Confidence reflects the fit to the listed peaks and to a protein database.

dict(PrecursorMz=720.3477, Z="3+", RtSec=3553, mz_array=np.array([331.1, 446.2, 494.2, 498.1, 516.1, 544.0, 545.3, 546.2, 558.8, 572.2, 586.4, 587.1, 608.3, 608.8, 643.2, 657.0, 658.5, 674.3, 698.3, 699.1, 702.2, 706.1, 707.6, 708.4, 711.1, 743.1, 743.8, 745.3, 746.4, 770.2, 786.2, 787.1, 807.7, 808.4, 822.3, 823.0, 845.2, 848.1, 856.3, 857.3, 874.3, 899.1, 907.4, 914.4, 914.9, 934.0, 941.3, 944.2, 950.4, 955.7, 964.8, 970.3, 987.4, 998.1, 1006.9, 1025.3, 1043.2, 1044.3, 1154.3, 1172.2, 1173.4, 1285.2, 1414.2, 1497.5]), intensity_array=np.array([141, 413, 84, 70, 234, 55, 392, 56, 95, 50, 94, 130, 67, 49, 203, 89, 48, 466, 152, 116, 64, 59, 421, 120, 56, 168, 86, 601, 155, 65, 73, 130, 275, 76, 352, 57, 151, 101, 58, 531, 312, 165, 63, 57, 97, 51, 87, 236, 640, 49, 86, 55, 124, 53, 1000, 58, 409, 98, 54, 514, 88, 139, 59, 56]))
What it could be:
* TPSYPAGIEETRLTPDPEW [80%]
* something unlisted [20%]
Marked peaks: y7 (857.3); b7 (674.3); y14(2+) or b15(2+) (807.7); y5 (643.2); y12(2+) (743.1)

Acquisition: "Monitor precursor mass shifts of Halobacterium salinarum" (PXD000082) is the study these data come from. The study covers Halobacterium salinarum and Homo sapiens. Experimental condition: strain: NRC-1; material: gas vesicle-depleted cell lysate; medium: complex Halobacterium medium with trace metals (CM+). enzyme=trypsin. Fragmentation by CID; spectra measured on LTQ Orbitrap. The fragment scans are low resolution (about ±0.5 m/z).